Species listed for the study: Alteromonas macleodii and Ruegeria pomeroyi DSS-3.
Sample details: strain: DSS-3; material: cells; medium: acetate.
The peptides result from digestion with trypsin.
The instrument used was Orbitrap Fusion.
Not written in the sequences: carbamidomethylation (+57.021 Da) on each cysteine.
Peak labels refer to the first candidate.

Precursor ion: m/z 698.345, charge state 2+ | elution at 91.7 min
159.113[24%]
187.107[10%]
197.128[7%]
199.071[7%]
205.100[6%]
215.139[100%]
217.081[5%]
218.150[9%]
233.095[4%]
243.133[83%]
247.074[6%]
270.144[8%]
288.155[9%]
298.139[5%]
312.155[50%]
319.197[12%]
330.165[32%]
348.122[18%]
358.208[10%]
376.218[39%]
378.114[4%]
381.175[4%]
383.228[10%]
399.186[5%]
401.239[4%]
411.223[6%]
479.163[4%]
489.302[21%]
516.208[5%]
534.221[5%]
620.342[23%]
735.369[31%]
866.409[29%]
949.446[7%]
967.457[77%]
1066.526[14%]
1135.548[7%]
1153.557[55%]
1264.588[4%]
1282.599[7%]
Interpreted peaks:
  218.150 y2
  319.197 y3
  376.218 y4
  489.302 y5
  620.342 y6
  735.369 y7
  866.409 y8
  967.457 y9
  1066.526 y10
  1153.557 y11
  1282.599 y12
  243.133 b2
  330.165 b3
  358.208 y4-H2O
  949.446 y9-H2O
  1135.548 y11-H2O
  1264.588 y12-H2O
  312.155 b3-H2O
  411.223 b4-H2O
  215.139 a2
  159.113 internal SV-CO
  187.107 internal SV
  199.071 internal ES-H2O
  205.100 internal TM-CO
  217.081 internal ES
  233.095 internal TM
  247.074 internal MD
  270.144 internal SVT-H2O
  288.155 internal SVT
  348.122 internal TMD
  378.114 internal MDM
  479.163 internal TMDM
Putative IDs:
- LESVTMDMLGTAK, 99%
PTMs: none
Intensity explained: 94%
Bond coverage: 11 of 12
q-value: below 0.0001
Organism: Ruegeria pomeroyi
Order not shown by the fragments: A12-K13